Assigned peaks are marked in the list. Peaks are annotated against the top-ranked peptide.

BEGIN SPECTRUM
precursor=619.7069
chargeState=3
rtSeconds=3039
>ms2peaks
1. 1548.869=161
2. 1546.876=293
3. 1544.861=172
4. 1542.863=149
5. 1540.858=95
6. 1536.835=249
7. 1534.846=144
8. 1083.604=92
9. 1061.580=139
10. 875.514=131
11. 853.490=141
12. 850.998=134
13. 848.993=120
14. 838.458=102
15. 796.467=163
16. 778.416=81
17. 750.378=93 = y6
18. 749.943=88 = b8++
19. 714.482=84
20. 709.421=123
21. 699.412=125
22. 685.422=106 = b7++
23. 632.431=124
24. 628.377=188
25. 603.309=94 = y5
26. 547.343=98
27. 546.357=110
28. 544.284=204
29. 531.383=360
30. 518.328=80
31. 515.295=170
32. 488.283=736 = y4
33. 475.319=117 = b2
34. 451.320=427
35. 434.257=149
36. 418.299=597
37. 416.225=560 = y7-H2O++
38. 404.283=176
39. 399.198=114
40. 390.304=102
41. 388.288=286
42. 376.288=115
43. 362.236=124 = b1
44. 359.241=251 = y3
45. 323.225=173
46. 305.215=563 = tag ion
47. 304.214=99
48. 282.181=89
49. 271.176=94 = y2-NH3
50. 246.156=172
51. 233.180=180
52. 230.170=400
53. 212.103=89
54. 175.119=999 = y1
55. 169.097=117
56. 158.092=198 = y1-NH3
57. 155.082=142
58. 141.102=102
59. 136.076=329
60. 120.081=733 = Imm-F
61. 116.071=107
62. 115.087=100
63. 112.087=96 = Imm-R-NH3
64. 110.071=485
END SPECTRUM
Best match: [+304.2071]-GLK[+304.2071]TVFDEAIR
Confidence: 99%
Modified residues: a TMTpro tag on the N-terminus and a TMTpro tag on K3 | Precursor error: -1.5 ppm | Backbone bonds with an ion: 7 of 10 | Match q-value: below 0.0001 | Order taken from the database: K3-V5, A9-I10

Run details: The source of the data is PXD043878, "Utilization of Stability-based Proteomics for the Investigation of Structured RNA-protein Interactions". The biological source of the sample is Homo sapiens. Sample conditions: strain: LNCaP; material: nuclear lysate. The peptides result from digestion with trypsin. Peptides were fragmented with HCD and the spectra were recorded on Orbitrap Exploris 480.